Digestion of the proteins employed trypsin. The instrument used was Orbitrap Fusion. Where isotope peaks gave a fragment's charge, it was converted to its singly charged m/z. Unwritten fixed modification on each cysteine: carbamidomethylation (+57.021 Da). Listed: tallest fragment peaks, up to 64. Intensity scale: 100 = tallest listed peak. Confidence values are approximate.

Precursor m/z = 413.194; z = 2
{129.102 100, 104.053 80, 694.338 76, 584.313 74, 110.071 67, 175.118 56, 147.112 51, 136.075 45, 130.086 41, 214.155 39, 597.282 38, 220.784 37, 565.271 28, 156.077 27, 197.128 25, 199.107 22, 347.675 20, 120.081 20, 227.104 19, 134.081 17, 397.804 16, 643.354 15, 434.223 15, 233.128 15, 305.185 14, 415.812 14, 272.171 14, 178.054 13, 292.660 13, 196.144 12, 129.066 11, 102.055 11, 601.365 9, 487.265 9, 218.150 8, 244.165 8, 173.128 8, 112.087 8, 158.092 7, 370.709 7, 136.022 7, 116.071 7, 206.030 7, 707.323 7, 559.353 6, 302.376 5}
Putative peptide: MPYESAK - 99%
Modified residues: none
Theoretical neutral mass: 824.3738 Da
Intensity explained: 44%
Bond coverage: 6 of 6
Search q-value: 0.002
Measured neutral mass: 824.373 Da
Stretches of unproven order: none
Annotated peaks:
y1	147.112
y2	218.150
y3	305.185
y4	434.223
y5	597.282
y6	694.338
y6(2+)	347.675
y1-H2O	129.102
y1-NH3	130.086
imm E	102.055
imm M	104.053
imm Y	136.075